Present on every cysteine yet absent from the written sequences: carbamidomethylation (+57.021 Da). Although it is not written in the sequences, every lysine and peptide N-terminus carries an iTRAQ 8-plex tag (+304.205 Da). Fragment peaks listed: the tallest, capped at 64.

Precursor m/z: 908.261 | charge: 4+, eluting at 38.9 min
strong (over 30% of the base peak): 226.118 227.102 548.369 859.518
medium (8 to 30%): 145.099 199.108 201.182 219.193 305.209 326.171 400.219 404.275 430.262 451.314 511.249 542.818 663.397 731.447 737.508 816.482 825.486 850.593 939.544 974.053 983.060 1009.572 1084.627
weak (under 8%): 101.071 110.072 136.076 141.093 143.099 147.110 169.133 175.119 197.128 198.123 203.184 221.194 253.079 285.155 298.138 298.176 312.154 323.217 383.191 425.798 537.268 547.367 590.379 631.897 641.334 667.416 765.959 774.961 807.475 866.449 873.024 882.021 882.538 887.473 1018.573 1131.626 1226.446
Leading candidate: KLPVSEAQSTIDSAPEVGQPQPVDPK
Confidence: 99%
Formula: C139[13C]21H265N40[15N]3O51; Bonds covered: 17 of 25; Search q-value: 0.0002; Residues the ladder does not order: P3-E6, P15-E16, V17-Q19, P20-Q21, P22-V23
Assignments:
451.314 y1
548.369 y2
663.397 y3
859.518 y5
430.262 y5++
1084.627 y7
542.818 y7++
737.508 b1
850.593 b2
425.798 b2++
631.897 b6++
667.416 b7++
731.447 b8++
774.961 b9++
825.486 b10++
882.021 b11++
939.544 b12++
983.060 b13++
1018.573 b14++
1131.626 b16++
765.959 b9-H2O++
816.482 b10-H2O++
873.024 b11-H2O++
974.053 b13-H2O++
1009.572 b14-H2O++
169.133 int(PV-CO)
197.128 int(PV)
198.123 int(QP-CO)
199.108 int(PE-CO)
226.118 int(QP)
227.102 int(PE)
285.155 int(VGQ)
298.138 int(APE)
312.154 int(PVD)
326.171 int(PEV)
383.191 int(PEVG)
511.249 int(PEVGQ)
537.268 int(PQPVD)
101.071 imm. Q

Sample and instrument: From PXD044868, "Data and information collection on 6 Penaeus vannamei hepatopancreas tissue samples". The sample under study is from Penaeus vannamei. Sample conditions: material: hepatopancreas; treatment: white spot syndrome virus infection; time: 12 h post infection. The enzyme used for digestion was trypsin. The experiment used Q Exactive HF as its mass spectrometer.